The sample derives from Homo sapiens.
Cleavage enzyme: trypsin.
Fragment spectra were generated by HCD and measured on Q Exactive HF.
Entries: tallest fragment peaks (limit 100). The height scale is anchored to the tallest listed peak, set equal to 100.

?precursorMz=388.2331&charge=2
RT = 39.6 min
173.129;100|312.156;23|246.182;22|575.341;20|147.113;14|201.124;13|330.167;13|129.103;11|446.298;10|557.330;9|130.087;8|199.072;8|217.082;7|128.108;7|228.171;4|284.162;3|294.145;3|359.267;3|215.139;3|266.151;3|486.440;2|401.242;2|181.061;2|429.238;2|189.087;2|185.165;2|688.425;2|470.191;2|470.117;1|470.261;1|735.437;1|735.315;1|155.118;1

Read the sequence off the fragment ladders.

Taking the precursor at m/z 388.2331 with its charge of 2+, we get a neutral mass of 774.452 Da.

Start at 19.018 (water plus a proton) and follow the y series from the C-terminus:
y1 147.113: +128.095 = K
y2 246.182: +99.069 = V
y3 359.267: +113.085 = L/I
y4 446.298: +87.031 = S
y5 575.341: +129.043 = E
y6 688.425: +113.084 = L/I
Subtracting the last y ion from MH+: 87.03 = S

b series | from N-terminus | start H+ (1.007):
b2 201.124: +200.117 = a mass that would fit L/I + S, or T + V
b3 330.167: +129.043 = E

The matched peptide reads SLESIVK and has a calculated mass of 774.449 Da. Caveat: nothing in these steps tells L from I.

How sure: high
Ion assignments: 173.13 [a2], 312.16 [b3-H2O], 246.18 [y2], 575.34 [y5], 147.11 [y1], 201.12 [b2], 330.17 [b3], 129.10 [y1-H2O], 446.30 [y4], 557.33 [y5-H2O], 130.09 [y1-NH3], 199.07 [int ES-H2O], 217.08 [int ES], 228.17 [y2-H2O], 359.27 [y3], 215.14 [y4-NH3²⁺], 429.24 [int ESIV], 189.09 [int ES-CO], 688.43 [y6]